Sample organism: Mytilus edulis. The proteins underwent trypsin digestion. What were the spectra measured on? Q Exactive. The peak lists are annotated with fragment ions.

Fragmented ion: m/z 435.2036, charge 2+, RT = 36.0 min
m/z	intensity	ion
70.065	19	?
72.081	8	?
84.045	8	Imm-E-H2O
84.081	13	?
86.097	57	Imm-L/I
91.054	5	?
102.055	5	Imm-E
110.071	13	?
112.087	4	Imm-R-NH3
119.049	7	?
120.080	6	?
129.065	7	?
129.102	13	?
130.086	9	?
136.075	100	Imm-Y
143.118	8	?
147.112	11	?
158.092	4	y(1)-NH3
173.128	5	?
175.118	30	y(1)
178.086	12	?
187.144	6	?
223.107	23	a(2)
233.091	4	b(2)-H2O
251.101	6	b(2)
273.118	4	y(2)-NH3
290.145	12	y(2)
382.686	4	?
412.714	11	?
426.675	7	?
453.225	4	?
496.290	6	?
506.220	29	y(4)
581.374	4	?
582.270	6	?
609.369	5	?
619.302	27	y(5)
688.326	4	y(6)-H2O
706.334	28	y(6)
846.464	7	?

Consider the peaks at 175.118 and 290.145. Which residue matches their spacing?
gap=115.027; residue=aspartate (D); residue mass=115.027

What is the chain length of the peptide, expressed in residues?
Residue count: 7.

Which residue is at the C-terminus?
Arginine (R).

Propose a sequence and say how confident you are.
YSLSEDR (99%)

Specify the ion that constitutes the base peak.
Identity of m/z 136.075: Imm-Y - the immonium ion of tyrosine.

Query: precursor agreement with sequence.
The calculated m/z is 435.2036, so the error is 0.0 ppm.